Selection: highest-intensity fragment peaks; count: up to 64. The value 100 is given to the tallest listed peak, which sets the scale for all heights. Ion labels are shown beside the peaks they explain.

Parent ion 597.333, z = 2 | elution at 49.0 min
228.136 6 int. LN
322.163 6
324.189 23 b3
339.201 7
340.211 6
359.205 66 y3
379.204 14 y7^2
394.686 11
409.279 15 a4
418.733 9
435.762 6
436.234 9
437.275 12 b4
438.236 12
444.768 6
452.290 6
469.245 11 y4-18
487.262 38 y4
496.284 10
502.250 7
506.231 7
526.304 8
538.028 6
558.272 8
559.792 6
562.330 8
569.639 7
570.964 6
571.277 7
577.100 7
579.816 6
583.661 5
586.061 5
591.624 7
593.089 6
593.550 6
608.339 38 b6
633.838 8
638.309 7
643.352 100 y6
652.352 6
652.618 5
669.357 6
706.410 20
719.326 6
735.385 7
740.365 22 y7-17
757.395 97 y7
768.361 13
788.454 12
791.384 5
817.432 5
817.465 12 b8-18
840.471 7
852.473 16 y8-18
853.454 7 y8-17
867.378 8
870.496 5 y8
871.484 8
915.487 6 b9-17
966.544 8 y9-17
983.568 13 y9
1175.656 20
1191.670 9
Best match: (-17.03)-QVLLNGVQPSR
Certainty: secure, 99%
Matched intensity: 59% | Cleavages seen: 7 of 10 | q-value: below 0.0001 | Protein match: Complement C3 (C3, Q2UVX4) | Residues: 304-314 | Protein's organism: Bos taurus | Measured neutral mass: 1192.651 Da

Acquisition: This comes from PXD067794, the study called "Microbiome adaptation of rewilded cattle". The sample is from Bos taurus. Sample conditions: material: feces; setting: rewilded free-ranging herd, forest and coastal foraging; extract: microbial cell protein, in-gel tryptic digest. The proteins were cleaved with trypsin. The experiment used timsTOF Pro as its mass spectrometer.